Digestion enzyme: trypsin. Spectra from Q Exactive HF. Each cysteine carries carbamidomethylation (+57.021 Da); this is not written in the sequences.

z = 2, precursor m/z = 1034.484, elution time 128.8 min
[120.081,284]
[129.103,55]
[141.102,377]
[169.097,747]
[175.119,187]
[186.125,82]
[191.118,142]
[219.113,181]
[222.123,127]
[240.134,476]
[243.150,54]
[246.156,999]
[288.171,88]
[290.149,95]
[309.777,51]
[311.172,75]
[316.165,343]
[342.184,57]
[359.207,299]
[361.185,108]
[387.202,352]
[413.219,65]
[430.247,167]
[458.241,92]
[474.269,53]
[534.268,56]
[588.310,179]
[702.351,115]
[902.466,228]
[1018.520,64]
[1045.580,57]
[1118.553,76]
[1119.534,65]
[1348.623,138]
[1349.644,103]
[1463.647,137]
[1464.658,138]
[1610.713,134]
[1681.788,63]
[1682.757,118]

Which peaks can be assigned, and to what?
175.12  y(1)
246.16  y(2)
361.19  y(3)
474.27  y(4)
588.31  y(5)
702.35  y(6)
902.47  y(8)
1118.55  y(10)
1348.62  y(12)
1463.65  y(13)
1610.71  y(14)
1681.79  y(15)
169.10  b(2)
240.13  b(3)
387.20  b(4)
458.24  b(5)
222.12  b(3)-H2O
141.10  a(2)
359.21  a(4)
430.25  a(5)
191.12  internal-AF-CO
219.11  internal-AF
290.15  internal-AFA
316.17  internal-PAF
534.27  internal-PAFAF
120.08  imm F
1464.66  y(13) iso1

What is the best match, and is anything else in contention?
{"APAFAFDTETDSLNNIDAR": "99%"}